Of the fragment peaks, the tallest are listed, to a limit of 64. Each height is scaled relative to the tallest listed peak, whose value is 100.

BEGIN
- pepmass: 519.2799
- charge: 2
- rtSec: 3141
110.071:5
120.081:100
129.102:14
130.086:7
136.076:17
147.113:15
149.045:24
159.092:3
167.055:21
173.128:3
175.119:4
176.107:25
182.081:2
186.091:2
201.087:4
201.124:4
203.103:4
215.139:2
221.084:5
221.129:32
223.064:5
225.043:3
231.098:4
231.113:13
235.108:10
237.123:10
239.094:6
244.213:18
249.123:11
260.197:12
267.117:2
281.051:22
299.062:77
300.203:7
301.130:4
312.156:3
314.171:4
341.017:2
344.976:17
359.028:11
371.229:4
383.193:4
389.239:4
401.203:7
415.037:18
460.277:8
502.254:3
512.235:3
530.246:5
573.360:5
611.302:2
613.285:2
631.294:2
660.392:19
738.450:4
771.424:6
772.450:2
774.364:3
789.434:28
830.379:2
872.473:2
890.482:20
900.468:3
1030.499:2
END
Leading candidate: FTESLAEIK
Reliability: 0.99
PTMs: none; Formula: C47H76N10O16; Monoisotopic mass: 1036.5441 Da; Matched intensity: 47%; Precursor neutral mass: 1036.545 Da; Stretches of unproven order: none
Annotated peaks: 120.081 is imm(F), 221.129 is a2, 789.434 is y7, 890.482 is y8, 660.392 is y6, 147.113 is y1, 129.102 is y1-H2O, 231.113 is b2-H2O, 260.197 is y2, 249.123 is b2, 460.277 is y4, 130.086 is y1-NH3, 401.203 is ESLA internal, 771.424 is y7-H2O, 573.360 is y5, 371.229 is y3-H2O, 201.124 is SL internal, 389.239 is y3, 203.103 is TE-CO internal, 314.171 is LAE internal, 201.087 is AE internal, 231.098 is TE internal, 173.128 is SL-CO internal, 872.473 is y8-H2O

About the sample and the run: Source organism: Entamoeba histolytica HM-1:IMSS. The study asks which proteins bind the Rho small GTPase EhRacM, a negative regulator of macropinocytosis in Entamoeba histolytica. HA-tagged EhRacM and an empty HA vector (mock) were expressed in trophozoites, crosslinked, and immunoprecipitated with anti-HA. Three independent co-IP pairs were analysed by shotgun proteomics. Sample conditions: strain: HM-1:IMSS; material: trophozoites; genotype: empty vector (pEhEx-HA mock); treatment: DSP crosslinking; medium: BIS medium; extract: anti-HA co-immunoprecipitation eluate. The digestion used trypsin. Instrument = Orbitrap Fusion Lumos.